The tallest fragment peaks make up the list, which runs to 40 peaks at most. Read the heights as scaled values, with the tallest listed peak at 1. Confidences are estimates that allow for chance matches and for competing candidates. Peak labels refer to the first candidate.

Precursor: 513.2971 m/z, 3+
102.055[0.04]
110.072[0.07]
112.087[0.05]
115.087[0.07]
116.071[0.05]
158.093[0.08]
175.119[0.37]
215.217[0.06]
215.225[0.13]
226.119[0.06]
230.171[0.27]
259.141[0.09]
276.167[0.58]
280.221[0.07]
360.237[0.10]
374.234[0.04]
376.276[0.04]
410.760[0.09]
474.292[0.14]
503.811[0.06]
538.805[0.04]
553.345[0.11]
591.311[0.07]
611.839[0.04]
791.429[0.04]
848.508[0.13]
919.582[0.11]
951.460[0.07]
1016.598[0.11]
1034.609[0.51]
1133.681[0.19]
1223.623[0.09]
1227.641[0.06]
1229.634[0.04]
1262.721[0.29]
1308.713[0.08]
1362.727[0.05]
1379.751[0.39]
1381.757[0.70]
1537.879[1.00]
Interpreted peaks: 102.055 [imm. E], 112.087 [imm. R-NH3], 158.093 [y1-NH3], 175.119 [y1], 230.171 [whole tag], 259.141 [y2-NH3], 276.167 [y2], 374.234 [b2++], 474.292 [b4++], 591.311 [y5], 791.429 [y7], 848.508 [b3], 951.460 [y8], 1016.598 [b5-H2O], 1034.609 [b5], 1133.681 [b6], 1262.721 [b7], 1537.879 [precursor]
Likeliest peptide: (tmt)-K(tmt)C(cam)TVSVETR [secure, 99%]
Elemental formula: C59[13C]8H118N16[15N]2O20S
Error: -0.3 ppm
Explained intensity: 62%
Bonds covered: 8 of 8
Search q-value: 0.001
Measured neutral mass: 1536.869 Da
Order not shown by the fragments: none

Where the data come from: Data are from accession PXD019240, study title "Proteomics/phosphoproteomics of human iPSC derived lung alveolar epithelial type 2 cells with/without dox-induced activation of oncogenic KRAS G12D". The origin of the sample is Homo sapiens. Conditions of this sample: strain: iPSC line with NKX2-1 GFP and SFTPC tdTomato reporters; material: iPSC-derived alveolar epithelial type 2 cells; genotype: doxycycline-inducible KRAS G12D in AAVS1; extract: whole proteome; tmt mix: doxycycline vs vehicle. Protease for the digest: trypsin. Mass spectrometer used: Q Exactive HF-X. The software merged each recognised isotope cluster into one peak at charge 1.